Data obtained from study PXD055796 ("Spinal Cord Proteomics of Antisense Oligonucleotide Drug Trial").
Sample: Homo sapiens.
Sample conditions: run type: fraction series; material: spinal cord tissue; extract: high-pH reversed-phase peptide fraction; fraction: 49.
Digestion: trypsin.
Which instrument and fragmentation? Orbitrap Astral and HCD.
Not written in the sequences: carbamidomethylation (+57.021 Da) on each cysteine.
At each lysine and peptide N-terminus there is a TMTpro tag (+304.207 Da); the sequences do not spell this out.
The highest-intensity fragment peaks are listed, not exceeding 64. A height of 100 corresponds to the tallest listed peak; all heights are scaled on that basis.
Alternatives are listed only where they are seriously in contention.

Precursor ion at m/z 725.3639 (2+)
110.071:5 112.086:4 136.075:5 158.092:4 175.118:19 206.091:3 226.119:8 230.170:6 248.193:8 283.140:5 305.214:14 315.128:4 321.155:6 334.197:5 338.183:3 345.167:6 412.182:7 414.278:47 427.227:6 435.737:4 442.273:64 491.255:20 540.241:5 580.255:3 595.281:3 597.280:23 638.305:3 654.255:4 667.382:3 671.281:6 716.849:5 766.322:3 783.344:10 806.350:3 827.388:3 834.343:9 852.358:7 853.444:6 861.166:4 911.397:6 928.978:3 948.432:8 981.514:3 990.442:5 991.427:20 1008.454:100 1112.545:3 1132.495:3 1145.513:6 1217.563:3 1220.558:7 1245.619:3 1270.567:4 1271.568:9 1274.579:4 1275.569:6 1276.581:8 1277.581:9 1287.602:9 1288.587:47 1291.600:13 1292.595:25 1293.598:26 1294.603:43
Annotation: 110.071: immonium H, 112.086: immonium R-NH3, 136.075: immonium Y, 158.092: y1-NH3, 175.118: y1, 226.119: internal PQ, 283.140: internal PQG, 305.214: cleaved tag, 315.128: internal QGE, 321.155: y2-NH3, 338.183: y2, 412.182: internal PQGE, 414.278: a1, 427.227: b5²⁺, 442.273: b1, 491.255: b6²⁺, 540.241: internal PQGEQ, 580.255: y4-NH3, 597.280: y4, 638.305: b8²⁺, 667.382: b3, 671.281: internal PQGEQM, 716.849: precursor-NH3²⁺, 766.322: y6-NH3, 783.344: y6, 853.444: b5, 911.397: y7, 981.514: b6, 990.442: y8-H2O, 991.427: y8-NH3, 1008.454: y8, 1112.545: b7
Peptide call: HPQGEQMYR
Certainty: 0.99
Molecular formula: C56[13C]7H97N17[15N]2O18S
Calculated monoisotopic mass: 1448.7155 Da
Matched intensity: 59%
Source protein: Plectin (PLEC, Q15149)
Residues: 601-609
Taxon: Homo sapiens
Order not shown by the fragments: G4-E5